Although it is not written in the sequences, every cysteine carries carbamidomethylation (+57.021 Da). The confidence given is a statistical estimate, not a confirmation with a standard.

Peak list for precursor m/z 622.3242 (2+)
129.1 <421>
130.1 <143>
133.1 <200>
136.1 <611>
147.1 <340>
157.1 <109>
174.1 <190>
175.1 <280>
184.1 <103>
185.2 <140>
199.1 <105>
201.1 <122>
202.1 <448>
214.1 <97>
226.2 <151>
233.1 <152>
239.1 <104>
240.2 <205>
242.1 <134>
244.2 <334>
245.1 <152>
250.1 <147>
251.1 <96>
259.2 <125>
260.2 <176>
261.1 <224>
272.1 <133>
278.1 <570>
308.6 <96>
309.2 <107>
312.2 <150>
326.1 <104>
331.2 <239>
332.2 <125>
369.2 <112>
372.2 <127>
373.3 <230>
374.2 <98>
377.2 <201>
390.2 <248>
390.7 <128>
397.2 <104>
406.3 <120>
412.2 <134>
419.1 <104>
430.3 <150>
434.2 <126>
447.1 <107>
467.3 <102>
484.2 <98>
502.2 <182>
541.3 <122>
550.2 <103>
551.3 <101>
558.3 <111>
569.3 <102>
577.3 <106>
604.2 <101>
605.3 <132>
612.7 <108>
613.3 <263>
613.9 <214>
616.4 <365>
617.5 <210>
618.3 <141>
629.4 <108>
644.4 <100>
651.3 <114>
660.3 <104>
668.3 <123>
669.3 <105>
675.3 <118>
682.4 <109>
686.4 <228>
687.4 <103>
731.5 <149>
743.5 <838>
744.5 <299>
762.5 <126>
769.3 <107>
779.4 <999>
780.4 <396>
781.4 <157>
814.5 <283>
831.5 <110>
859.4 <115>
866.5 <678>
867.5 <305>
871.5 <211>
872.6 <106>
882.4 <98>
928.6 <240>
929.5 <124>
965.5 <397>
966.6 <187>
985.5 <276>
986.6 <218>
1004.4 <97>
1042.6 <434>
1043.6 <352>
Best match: NSGGGGAGGAQVALK, probability 99%
PTMs: none
Chemical formula: C50H86N18O19
Monoisotopic mass: 1242.6317 Da
Precursor mass error: +1.8 ppm
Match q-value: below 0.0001
Source protein: Biotin/lipoyl attachment domain-containing protein (Nmar_0274, A9A342)
Species: Nitrosopumilus maritimus
Observed mass: 1242.634 Da
Peak annotations:
| m/z | ion |
|---|---|
| 147.1 | y(1) +K |
| 260.2 | y(2) +L |
| 331.2 | y(3) +A |
| 629.4 | y(6) +AQV |
| 686.4 | y(7) +G |
| 743.5 | y(8) +G |
| 814.5 | y(9) +A |
| 871.5 | y(10) +G |
| 928.6 | y(11) +G |
| 985.5 | y(12) +G |
| 1042.6 | y(13) +G |
| 202.1 | b(2) +NS |
| 259.2 | b(3) +G |
| 373.3 | b(5) +GG |
| 558.3 | b(8) +GAG |
| 129.1 | y(1)-H2O |
| 184.1 | b(2)-H2O |
| 185.2 | b(2)-NH3 |
| 242.1 | b(3)-NH3 |
| 412.2 | b(6)-H2O |
| 484.2 | b(7)-NH3 |
| 668.3 | b(10)-H2O |
| 174.1 | a(2) |
| 430.3 | b(6) or y(4) |
| 613.3 | parent-H2O 2+ |
| 687.4 | y(7) isotope |
| 744.5 | y(8) isotope |
| 872.6 | y(10) isotope |
| 929.5 | y(11) isotope |
| 986.6 | y(12) isotope |
| 1043.6 | y(13) isotope |

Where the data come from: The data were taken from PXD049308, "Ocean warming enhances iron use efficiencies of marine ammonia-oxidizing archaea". The sample originates from Nitrosopumilus maritimus SCM1. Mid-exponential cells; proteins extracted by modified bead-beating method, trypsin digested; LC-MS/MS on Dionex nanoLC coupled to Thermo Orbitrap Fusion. Recorded for this sample: strain: SCM1; material: whole cells; medium: trace metal clean medium with 1 mM ammonia. The peptides result from digestion with trypsin. The measurements were made on Orbitrap Fusion. Fragments were measured at unit resolution, so match them within 0.5 m/z.